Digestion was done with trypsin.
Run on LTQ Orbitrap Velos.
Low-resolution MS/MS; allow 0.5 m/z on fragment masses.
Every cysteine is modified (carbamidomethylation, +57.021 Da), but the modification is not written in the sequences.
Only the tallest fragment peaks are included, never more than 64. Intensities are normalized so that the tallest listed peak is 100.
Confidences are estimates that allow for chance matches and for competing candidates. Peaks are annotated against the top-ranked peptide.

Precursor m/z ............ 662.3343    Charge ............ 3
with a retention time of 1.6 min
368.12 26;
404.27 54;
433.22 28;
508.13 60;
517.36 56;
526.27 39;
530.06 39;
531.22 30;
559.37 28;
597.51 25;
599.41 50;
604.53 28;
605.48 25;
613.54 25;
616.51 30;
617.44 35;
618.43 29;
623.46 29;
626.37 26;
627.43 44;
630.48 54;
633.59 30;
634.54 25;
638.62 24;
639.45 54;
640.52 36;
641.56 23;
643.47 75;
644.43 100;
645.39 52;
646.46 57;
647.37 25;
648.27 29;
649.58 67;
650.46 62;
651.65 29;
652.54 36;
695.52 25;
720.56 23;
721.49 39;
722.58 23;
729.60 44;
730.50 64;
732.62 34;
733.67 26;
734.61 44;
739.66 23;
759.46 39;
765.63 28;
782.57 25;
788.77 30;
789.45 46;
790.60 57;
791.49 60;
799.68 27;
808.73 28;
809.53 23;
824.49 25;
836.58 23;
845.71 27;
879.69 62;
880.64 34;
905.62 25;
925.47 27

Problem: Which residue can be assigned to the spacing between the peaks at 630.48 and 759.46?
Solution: Gap 128.98: glutamate (E), residue mass 129.04.

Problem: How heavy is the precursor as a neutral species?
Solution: 1983.981 Da, which is the difference m/z − 1.00728 multiplied by 3.

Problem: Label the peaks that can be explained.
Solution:
404.27	y3
517.36	y4
630.48	y5
759.46	y6
730.50	y12++
368.12	b3
526.27	b5
639.45	b6
791.49	b14++
782.57	b14-H2O++

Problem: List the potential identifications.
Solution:
1) [Gln->pyro-Glu]-QQQSALNSTWVELLQTR (confidence 0.90)

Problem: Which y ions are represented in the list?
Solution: y3, y4, y5, y6 and y12.